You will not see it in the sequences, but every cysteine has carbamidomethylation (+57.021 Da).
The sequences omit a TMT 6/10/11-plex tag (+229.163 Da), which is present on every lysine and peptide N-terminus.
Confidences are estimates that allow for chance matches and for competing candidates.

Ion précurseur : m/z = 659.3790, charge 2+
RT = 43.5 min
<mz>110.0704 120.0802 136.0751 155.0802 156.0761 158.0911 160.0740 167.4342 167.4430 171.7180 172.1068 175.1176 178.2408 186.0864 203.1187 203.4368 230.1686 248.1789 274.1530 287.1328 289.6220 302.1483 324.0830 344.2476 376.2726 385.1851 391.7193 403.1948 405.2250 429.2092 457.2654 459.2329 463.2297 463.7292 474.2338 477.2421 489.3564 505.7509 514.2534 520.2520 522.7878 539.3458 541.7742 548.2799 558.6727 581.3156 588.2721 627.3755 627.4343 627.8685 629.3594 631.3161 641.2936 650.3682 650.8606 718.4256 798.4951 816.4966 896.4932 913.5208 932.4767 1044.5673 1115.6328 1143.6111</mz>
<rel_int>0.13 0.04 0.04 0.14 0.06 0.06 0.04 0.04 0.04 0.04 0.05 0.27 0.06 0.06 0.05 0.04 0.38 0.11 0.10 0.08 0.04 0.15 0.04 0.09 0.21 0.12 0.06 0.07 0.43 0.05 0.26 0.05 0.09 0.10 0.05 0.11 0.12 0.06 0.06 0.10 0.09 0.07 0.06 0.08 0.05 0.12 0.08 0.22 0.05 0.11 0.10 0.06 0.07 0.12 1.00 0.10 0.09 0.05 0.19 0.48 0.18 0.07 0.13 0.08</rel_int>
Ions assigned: 175.1176 y1+ +R, 405.2250 y3+ +MV, 520.2520 y4+ +D, 932.4767 y8+, 798.4951 b5+, 913.5208 b6+ +D, 457.2654 b6++, 1044.5673 b7+ +M, 522.7878 b7++, 1143.6111 b8+ +V, 158.0911 y1-NH3+, 539.3458 b3-NH3+, 896.4932 b6-NH3+, 1115.6328 a8+, 650.3682 precursor-H2O++, 650.8606 precursor-NH3++, 230.1686 cleaved tag
Hits:
- RAVLEDMVR: 0.95
Modifications: only the fixed ones
Chemical formula: C53[13C]4H101N16[15N]O16S
Calculated monoisotopic mass: 1316.7437 Da
Error: -0.2 ppm
Bond coverage: 5 of 8
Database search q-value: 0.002
Protein match: Long-chain-fatty-acid--CoA ligase (ACSL1, A0ABI7X0R7)
Organism: Felis catus
Observed mass: 1316.743 Da

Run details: The sample material stems from Felis catus. enzyme=trypsin. For these measurements the instrument was Orbitrap Fusion Lumos.